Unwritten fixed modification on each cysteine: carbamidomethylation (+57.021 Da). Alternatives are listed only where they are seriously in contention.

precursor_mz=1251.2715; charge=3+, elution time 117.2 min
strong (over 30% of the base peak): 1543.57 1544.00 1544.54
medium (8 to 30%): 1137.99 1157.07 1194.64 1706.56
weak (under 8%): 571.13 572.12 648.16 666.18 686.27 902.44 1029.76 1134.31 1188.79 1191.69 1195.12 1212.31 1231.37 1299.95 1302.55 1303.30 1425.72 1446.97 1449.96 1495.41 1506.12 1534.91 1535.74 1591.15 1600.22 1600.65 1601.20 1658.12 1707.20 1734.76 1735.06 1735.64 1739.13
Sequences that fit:
  VALGPDLPPFFTDDANLAHDLTEASLETDDPLWR	0.45
  VALGPDLPPFFTDDANLAHDLTEASLETDDPIWR	0.45
The sequence fits with Ile and with Leu.
Observed mass: 3750.793 Da
Fragment matches for the first candidate: {"y4": 571.13, "y5": 686.27, "y7": 902.44, "y10": 1231.37, "y11": 1302.55, "y21^2": 1191.69, "y27^2": 1544.00, "y28^2": 1600.22, "y30^2": 1706.56, "y30^3": 1137.99, "y31^2": 1734.76, "y31^3": 1157.07, "y32^3": 1194.64, "b7": 666.18, "b27^2": 1425.72, "b7-18": 648.16, "y4 iso1": 572.12}

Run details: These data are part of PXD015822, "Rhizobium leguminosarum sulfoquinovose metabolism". Biological source: Rhizobium cf. leguminosarum. Whole-cell lysates in SDS buffer, acetone precipitation, urea/thiourea resuspension, TCEP reduction, chloroacetamide alkylation, overnight trypsin digestion, C18 StageTip cleanup; label-free DDA on LTQ Orbitrap Elite. Conditions of this sample: material: whole cell lysate; treatment: sulfoquinovose. Cleavage enzyme: trypsin. Acquisition: CID on LTQ Orbitrap Elite. Low-resolution MS/MS; allow 0.5 m/z on fragment masses.